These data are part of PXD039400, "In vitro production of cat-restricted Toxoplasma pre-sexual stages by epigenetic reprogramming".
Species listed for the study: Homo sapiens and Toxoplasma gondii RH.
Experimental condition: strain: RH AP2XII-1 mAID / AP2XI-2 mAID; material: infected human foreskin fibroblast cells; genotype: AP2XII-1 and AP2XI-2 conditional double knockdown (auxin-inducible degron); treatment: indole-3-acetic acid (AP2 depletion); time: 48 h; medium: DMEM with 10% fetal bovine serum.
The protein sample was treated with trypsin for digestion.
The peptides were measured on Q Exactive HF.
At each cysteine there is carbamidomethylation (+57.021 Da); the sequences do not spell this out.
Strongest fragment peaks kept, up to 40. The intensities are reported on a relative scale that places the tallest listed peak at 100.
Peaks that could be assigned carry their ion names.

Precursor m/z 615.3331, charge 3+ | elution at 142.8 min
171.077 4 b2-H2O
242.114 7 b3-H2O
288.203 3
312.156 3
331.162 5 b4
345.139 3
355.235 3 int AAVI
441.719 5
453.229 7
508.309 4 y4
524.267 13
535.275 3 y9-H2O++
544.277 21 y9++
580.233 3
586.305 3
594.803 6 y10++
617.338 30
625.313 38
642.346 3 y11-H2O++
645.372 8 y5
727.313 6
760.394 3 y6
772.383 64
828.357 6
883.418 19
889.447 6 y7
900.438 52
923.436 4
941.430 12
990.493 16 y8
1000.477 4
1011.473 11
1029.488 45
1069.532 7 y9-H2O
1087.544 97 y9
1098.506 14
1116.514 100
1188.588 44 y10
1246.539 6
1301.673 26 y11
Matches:
- STAAVILTPTEN(deam)HFTLK (confidence 99%)
Modifications: deamidation on N12 | Precursor error: +2.6 ppm | Intensity explained: 37% | Bonds covered: 9 of 16 | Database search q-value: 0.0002 | Order not fixed by the main ion series: S1-A4, V5-I6, F14-K17